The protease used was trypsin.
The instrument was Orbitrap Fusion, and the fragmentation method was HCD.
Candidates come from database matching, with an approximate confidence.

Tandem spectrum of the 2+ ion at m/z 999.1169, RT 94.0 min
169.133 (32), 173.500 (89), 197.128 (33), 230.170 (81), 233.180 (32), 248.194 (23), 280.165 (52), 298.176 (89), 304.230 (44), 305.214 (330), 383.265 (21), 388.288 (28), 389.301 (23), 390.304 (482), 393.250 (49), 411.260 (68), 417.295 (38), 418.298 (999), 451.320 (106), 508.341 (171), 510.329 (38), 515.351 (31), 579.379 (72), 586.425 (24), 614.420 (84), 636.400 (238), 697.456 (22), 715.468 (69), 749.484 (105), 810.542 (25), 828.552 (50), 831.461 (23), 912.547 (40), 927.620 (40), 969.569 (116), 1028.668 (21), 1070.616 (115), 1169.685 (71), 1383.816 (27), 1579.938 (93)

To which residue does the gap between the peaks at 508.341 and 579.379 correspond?
Gap 71.038: alanine (A), residue mass 71.037.

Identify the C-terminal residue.
Lysine, written K.

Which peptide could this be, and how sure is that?
(+304.21)-IPVTIVTGYLGAGK(+304.21)
Conf.: 99%
Lower-ranked matches: none in contention

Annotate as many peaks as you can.
mz,ion
169.133,PV-CO internal
197.128,PV internal
280.165,PVT-H2O internal
298.176,PVT internal
305.214,intact tag
390.304,a1
411.260,PVTI internal
418.298,b1
451.320,y1
508.341,y2
510.329,PVTIV internal
515.351,b2
579.379,y3
586.425,a3
614.420,b3
636.400,y4
697.456,b4-H2O
715.468,b4
749.484,y5
810.542,b5-H2O
828.552,b5
912.547,y6
927.620,b6
969.569,y7
1028.668,b7
1070.616,y8
1169.685,y9
1383.816,y11
1579.938,y13

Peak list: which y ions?
y1, y2, y3, y4, y5, y6, y7, y8, y9, y11 and y13.

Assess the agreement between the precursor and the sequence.
The calculated m/z comes out at 999.1182, for an error of -1.3 ppm.

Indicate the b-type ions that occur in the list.
b1, b2, b3, b4, b5, b6 and b7.

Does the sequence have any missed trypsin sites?
No site was missed.